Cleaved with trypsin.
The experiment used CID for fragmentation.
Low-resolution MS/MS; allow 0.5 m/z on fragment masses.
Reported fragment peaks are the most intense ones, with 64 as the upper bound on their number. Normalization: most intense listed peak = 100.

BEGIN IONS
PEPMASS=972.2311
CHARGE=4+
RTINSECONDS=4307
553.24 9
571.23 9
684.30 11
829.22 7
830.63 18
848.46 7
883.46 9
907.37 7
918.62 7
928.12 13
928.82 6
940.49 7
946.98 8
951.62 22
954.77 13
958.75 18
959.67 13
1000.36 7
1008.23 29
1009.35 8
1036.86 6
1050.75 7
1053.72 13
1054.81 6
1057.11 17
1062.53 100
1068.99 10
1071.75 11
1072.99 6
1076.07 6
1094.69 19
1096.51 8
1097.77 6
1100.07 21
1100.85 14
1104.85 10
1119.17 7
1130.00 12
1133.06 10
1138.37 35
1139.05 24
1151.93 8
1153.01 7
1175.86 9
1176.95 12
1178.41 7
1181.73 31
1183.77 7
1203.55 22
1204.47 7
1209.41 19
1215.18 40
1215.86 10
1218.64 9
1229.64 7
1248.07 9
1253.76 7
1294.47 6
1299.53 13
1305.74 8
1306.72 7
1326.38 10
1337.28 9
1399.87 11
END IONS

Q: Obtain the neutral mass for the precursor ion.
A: With 1.00728 as the proton mass, (m/z − 1.00728) × 4 = 3884.895 Da.

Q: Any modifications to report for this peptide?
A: None to report.

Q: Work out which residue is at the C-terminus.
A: Lysine (K)

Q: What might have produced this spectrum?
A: ENTEDIYAGIEYAKGSEEVQKLISFLQNELNVNK
Confidence: firm, 99%
Also possible: none

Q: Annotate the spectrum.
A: 830.63 = y7, 848.46 = b7-NH3, 918.62 = b8-H2O, 958.75 = y8, 959.67 = y8 isotope, 1008.23 = y27+++, 1053.72 = y9-H2O, 1054.81 = y9-H2O isotope, 1062.53 = y28+++, 1071.75 = y9, 1138.37 = y30+++ or b30+++, 1178.41 = b21++, 1181.73 = y31+++, 1215.18 = y32+++, 1218.64 = y10 or b11-NH3, 1305.74 = y11, 1306.72 = y11 isotope

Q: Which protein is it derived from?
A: Isocitrate dehydrogenase [NADP] (icd, P39126), residues 145 to 178.